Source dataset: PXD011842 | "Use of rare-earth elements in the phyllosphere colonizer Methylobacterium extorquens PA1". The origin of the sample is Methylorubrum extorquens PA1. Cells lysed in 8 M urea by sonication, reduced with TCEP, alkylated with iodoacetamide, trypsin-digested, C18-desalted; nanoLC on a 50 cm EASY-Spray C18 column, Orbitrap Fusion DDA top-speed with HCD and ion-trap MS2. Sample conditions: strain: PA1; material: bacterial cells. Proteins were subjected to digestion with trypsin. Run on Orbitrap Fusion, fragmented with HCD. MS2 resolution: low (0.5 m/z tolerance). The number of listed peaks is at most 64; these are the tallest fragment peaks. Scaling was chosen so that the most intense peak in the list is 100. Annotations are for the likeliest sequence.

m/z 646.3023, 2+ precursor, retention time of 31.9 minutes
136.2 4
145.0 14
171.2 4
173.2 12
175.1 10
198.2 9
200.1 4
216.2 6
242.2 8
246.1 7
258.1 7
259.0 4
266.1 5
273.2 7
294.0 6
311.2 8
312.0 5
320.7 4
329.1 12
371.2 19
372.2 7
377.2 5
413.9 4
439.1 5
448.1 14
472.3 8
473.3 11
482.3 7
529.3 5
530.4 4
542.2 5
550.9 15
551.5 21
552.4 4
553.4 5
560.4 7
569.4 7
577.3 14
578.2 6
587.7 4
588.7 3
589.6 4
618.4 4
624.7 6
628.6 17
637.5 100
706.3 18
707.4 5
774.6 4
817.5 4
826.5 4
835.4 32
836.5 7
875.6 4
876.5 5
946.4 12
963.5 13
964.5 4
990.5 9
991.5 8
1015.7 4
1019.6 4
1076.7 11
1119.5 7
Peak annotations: y1 175.1; y2 246.1; y3 377.2; y4 448.1; y5 577.3; y6 706.3; y7 835.4; y8 963.5; y8^2+ 482.3; y9 1076.7; b2 216.2; b3 329.1; y5-NH3 560.4; y8-NH3 946.4; y8-H2O^2+ 473.3; b2-H2O 198.2; b3-H2O 311.2; b5-NH3 569.4; b7-H2O 826.5; precursor-H2O^2+ 637.5; y5 isotope 578.2; y6 isotope 707.4; y7 isotope 836.5; y8 isotope 964.5
Assignment: QSLQEEEAMAR
Estimated probability: 0.99
PTMs: none; Chemical formula: C51H86N16O21S; Explained intensity: 54%; Cleavages seen: 9 of 10; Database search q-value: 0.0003; Precursor neutral mass: 1290.590 Da; Order not fixed by the main ion series: Q1-S2